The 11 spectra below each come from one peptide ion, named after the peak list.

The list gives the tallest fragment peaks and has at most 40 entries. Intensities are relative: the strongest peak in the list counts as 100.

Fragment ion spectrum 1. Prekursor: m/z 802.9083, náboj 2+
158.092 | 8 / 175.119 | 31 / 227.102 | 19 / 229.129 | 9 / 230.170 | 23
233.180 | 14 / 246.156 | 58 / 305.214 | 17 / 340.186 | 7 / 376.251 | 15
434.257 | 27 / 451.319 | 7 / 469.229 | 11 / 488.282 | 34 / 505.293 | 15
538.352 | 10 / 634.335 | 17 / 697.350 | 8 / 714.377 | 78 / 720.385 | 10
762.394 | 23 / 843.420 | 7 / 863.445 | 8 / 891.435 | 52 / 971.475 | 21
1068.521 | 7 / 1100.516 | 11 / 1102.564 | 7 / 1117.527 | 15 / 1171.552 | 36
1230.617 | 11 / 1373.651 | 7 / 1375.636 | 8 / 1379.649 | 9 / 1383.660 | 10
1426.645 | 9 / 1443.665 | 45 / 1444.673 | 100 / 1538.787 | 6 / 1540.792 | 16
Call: [+304.2071]-EAEQEPELEAR
Est. probability: 99%
Elemental formula: C61[13C]7H110N16[15N]2O26; Calculated mass: 1603.8014 Da; Error: +0.4 ppm; Share of listed intensity explained: 63%; Observed mass: 1603.802 Da
Annotated peaks:
158.092  y1-NH3
175.119  y1
227.102  int EP
229.129  y2-NH3
246.156  y2
305.214  intact tag
340.186  int PEL
434.257  b1
469.229  int EPEL
488.282  y4
505.293  b2
634.335  b3
697.350  y6-NH3
714.377  y6
762.394  b4
843.420  y7
863.445  a5
891.435  b5
971.475  y8
1100.516  y9
1117.527  b7
1171.552  y10
1230.617  b8

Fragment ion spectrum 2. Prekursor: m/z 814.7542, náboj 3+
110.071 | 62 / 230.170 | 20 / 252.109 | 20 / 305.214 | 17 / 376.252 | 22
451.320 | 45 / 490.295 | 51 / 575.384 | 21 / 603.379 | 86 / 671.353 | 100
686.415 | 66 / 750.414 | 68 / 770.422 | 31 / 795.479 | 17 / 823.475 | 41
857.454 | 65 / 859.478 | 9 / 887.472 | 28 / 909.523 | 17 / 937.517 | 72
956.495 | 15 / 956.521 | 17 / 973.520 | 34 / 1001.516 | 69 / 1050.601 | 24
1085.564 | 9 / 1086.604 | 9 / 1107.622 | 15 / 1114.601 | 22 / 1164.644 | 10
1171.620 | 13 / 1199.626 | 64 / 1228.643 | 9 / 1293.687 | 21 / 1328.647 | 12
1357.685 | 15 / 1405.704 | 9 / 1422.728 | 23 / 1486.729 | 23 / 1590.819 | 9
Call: [+304.2071]-ANLM[+15.9949]HNLGGEEVSVAC[+45.9877]K[+304.2071]
Est. probability: 90%
Observed mass: 2441.241 Da
Annotated peaks:
110.071  imm(H)
252.109  int HN
305.214  intact tag
376.252  b1
451.320  y1
490.295  b2
575.384  a3
603.379  b3
671.353  y3
686.415  b4-CH4SO
750.414  b4
770.422  y4
823.475  b5-CH4SO
857.454  y5
859.478  a5
887.472  b5
937.517  b6-CH4SO
956.521  y6
973.520  a6
1001.516  b6
1050.601  b7-CH4SO
1085.564  y7
1086.604  a7
1107.622  b8-CH4SO
1114.601  b7
1164.644  b9-CH4SO
1171.620  b8
1228.643  b9
1293.687  b10-CH4SO
1328.647  y10
1357.685  b10
1422.728  b11-CH4SO
1486.729  b11

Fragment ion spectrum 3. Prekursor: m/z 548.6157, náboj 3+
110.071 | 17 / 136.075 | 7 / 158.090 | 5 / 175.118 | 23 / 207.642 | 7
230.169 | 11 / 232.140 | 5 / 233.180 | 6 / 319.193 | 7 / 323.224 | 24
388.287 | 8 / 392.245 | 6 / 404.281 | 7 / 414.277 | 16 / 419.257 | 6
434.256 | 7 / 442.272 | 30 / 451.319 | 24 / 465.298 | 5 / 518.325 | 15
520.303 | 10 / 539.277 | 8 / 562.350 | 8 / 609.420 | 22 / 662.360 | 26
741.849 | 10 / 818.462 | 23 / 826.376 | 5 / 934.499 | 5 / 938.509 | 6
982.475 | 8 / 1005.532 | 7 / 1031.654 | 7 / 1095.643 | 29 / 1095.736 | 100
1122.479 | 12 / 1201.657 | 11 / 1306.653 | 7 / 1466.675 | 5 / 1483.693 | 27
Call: [+304.2071]-SIGC[+45.9877]DRPINYR
Est. probability: 90%
Observed mass: 1642.825 Da
Annotated peaks:
136.075  imm(Y)
158.090  y1-NH3
175.118  y1
392.245  b1
562.350  b3
662.360  y5
818.462  y6
826.376  b5
982.475  b6
1122.479  y9-NH3
1306.653  b9

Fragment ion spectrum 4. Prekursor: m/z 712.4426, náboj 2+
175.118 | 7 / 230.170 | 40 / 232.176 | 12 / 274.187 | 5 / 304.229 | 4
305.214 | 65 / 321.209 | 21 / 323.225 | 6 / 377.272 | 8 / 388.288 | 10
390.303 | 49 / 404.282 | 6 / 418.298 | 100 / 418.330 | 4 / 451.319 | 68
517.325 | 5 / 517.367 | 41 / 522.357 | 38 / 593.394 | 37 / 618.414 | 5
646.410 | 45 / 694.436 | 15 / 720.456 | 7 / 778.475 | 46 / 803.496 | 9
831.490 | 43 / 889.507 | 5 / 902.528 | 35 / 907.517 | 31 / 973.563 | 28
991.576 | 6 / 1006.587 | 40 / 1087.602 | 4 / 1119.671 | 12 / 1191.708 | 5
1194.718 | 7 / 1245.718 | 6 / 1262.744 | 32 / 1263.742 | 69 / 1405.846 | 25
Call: [+304.2071]-IVEGQAAK[+304.2071]
Est. probability: 99%
Elemental formula: C51[13C]14H112N12[15N]4O18; Calculated mass: 1422.8692 Da; Error: +1.0 ppm; Share of listed intensity explained: 68%; Observed mass: 1422.871 Da
Annotated peaks:
305.214  intact tag
390.303  a1
418.298  b1
451.319  y1
517.367  b2
522.357  y2
593.394  y3
618.414  a3
646.410  b3
778.475  y5
803.496  a5
831.490  b5
889.507  y6-H2O
902.528  b6
907.517  y6
973.563  b7
1006.587  y7

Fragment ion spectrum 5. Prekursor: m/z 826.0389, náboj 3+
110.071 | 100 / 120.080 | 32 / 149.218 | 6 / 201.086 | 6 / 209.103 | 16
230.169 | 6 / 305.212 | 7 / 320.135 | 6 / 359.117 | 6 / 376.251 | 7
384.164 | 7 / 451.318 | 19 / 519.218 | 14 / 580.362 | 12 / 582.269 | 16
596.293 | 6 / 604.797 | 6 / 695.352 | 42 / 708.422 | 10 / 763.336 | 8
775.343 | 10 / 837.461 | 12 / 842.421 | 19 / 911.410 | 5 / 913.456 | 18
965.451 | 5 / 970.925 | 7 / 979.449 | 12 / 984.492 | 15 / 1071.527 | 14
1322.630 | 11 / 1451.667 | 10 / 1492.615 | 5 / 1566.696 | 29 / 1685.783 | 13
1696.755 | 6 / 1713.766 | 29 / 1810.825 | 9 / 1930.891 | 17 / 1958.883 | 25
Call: [+304.2071]-AC[+45.9877]GLFAASHNEDFPFHAEY
Est. probability: 90%
Observed mass: 2475.095 Da
Annotated peaks:
110.071  imm(H)
120.080  imm(F)
201.086  int AE
209.103  int HA
305.212  intact tag
359.117  int NED
376.251  b1
519.218  y4
582.269  b3
604.797  b9^2
695.352  b4
763.336  y6
775.343  b12-NH3^2
842.421  b5
913.456  b6
970.925  b15-NH3^2
979.449  b15^2
984.492  b7
1071.527  b8
1322.630  b10
1451.667  b11
1492.615  y12
1566.696  b12
1696.755  b13-NH3
1713.766  b13
1810.825  b14

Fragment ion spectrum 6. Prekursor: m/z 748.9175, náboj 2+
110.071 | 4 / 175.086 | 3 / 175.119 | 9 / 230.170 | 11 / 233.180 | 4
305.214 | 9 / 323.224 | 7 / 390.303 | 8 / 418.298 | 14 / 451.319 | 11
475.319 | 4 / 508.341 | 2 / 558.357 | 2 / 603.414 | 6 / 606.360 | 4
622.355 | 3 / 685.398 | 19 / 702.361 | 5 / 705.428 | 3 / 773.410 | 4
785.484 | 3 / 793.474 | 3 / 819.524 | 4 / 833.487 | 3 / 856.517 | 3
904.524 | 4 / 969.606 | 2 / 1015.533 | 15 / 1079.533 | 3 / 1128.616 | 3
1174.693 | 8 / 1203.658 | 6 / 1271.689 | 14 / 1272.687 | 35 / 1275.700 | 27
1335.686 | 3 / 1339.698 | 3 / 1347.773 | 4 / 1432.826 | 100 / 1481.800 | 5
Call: [+304.2071]-LGMVQAIM[+15.9949]SAR
Est. probability: 90%
Elemental formula: C57[13C]7H114N16[15N]2O18S2; Calculated mass: 1495.8175 Da; Error: +1.9 ppm; Share of listed intensity explained: 20%; Observed mass: 1495.820 Da
Annotated peaks:
175.119  y1
305.214  intact tag
390.303  a1
418.298  b1
475.319  b2
606.360  b3
705.428  b4
833.487  b5
904.524  b6
1015.533  y10-CH4SO
1079.533  y10

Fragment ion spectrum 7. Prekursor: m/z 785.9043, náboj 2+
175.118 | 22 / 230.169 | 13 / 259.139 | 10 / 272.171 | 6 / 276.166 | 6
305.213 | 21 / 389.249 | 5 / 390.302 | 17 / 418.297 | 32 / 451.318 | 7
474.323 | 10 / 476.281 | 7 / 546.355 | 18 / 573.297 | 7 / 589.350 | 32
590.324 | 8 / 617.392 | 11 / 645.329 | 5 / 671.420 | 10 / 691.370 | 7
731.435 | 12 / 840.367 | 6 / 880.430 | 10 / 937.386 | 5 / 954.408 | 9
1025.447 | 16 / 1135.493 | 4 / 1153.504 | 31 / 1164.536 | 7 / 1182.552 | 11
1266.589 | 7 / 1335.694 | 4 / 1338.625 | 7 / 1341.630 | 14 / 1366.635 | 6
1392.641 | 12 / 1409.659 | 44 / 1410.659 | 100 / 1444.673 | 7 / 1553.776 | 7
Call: [+304.2071]-LQANC[+45.9877]TNSITR
Est. probability: 90%
Observed mass: 1569.794 Da
Annotated peaks:
175.118  y1
259.139  y2-NH3
276.166  y2
305.213  intact tag
389.249  y3
390.302  a1
418.297  b1
476.281  y4
546.355  b2
573.297  y5-NH3
590.324  y5
617.392  b3
691.370  y6
731.435  b4
840.367  y7
880.430  b5
937.386  y8-NH3
954.408  y8
1025.447  y9
1135.493  y10-H2O
1153.504  y10
1164.536  b8-H2O
1182.552  b8

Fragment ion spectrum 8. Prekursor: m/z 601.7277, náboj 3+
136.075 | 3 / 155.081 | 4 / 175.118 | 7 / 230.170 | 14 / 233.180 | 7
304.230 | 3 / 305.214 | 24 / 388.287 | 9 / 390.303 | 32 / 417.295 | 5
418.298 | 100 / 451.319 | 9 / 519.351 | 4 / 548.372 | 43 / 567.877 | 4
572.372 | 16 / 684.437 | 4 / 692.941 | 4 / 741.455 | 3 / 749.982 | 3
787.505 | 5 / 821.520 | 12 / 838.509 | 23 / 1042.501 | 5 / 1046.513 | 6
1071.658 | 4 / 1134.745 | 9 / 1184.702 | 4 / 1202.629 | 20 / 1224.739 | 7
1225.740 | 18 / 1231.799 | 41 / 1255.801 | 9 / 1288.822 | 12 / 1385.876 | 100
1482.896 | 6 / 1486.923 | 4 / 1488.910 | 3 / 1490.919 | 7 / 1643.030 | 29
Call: [+304.2071]-LPGPPGK[+304.2071]PK[+304.2071]
Est. probability: 99%
Elemental formula: C66[13C]21H146N14[15N]6O19; Calculated mass: 1802.1600 Da; Error: +0.7 ppm; Share of listed intensity explained: 70%; Observed mass: 1802.161 Da
Annotated peaks:
155.081  int PG
305.214  intact tag
390.303  a1
418.298  b1
451.319  y1
519.351  y4^2
548.372  y2
567.877  y5^2
572.372  b3
684.437  int PPGK[+304.2071]
838.509  int PGPPGK[+304.2071]
1134.745  y5
1231.799  y6
1255.801  b7
1288.822  y7
1385.876  y8

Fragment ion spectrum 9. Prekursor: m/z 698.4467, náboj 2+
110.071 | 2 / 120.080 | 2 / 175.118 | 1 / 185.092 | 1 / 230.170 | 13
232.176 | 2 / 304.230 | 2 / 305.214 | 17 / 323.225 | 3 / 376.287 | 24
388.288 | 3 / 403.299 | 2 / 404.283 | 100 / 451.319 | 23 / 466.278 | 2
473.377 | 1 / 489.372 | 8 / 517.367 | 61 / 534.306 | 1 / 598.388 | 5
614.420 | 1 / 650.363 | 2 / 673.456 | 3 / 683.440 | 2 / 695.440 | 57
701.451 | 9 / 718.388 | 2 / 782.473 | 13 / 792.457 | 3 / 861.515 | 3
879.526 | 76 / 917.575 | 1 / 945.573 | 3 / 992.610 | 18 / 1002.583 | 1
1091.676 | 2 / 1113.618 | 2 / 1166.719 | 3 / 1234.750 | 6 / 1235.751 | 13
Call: [+304.2071]-VIPSPFK[+304.2071]
Est. probability: 99%
Elemental formula: C55[13C]14H112N10[15N]4O15; Calculated mass: 1394.8783 Da; Error: +0.4 ppm; Share of listed intensity explained: 87%; Observed mass: 1394.879 Da
Annotated peaks:
120.080  imm(F)
185.092  int PS
305.214  intact tag
376.287  a1
404.283  b1
451.319  y1
489.372  a2
517.367  b2
598.388  y2
614.420  b3
673.456  a4
683.440  b4-H2O
695.440  y3
701.451  b4
782.473  y4
861.515  y5-H2O
879.526  y5
917.575  a6
945.573  b6
992.610  y6

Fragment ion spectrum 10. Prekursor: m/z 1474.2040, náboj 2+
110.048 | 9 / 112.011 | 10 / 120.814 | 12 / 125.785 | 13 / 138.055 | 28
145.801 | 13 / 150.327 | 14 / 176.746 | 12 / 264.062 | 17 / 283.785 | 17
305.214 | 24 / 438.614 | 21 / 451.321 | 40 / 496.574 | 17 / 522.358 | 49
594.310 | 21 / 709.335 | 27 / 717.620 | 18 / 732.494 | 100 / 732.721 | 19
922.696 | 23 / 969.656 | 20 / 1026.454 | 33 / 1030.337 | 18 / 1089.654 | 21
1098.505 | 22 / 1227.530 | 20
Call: [+304.2071]-SSDDTTDAQM[+15.9949]DEQDLNEPLAK[+304.2071]
Est. probability: 90%
Elemental formula: C108[13C]14H197N27[15N]4O50S; Calculated mass: 2946.3897 Da; Error: +1.3 ppm; Share of listed intensity explained: 46%; Observed mass: 2946.393 Da
Annotated peaks:
305.214  intact tag
451.321  y1
522.358  y2
594.310  b3
709.335  b4
732.494  y4
1026.454  b7

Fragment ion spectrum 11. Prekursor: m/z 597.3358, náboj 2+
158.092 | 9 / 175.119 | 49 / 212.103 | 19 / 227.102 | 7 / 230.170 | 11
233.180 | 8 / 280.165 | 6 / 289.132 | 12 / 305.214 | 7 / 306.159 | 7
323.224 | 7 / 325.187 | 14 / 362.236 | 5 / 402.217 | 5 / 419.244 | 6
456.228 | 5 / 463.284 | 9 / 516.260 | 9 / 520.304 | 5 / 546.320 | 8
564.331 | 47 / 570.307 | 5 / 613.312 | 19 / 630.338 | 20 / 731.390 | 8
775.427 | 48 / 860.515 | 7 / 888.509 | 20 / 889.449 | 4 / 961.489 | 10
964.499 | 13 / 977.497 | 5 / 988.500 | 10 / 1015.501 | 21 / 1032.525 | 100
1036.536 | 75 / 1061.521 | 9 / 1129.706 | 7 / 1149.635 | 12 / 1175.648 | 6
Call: [+304.2071]-GTTPNLMR
Est. probability: 99%
Elemental formula: C44[13C]7H89N13[15N]2O15S; Calculated mass: 1192.6559 Da; Error: +1.0 ppm; Share of listed intensity explained: 51%; Observed mass: 1192.657 Da
Annotated peaks:
158.092  y1-NH3
175.119  y1
212.103  int PN
289.132  y2-NH3
305.214  intact tag
306.159  y2
325.187  int PNL
362.236  b1
402.217  y3-NH3
419.244  y3
456.228  int PNLM
463.284  b2
516.260  y4-NH3
546.320  b3-H2O
564.331  b3
613.312  y5-NH3
630.338  y5
731.390  y6
775.427  b5
860.515  a6
888.509  b6

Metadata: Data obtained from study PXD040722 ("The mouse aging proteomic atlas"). Source species: Mus musculus. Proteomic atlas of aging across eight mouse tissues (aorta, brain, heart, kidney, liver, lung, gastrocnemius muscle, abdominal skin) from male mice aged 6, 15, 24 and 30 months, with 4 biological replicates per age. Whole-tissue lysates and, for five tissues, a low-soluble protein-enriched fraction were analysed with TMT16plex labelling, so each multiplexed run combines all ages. Digest: trypsin. Measured on Orbitrap Fusion Lumos.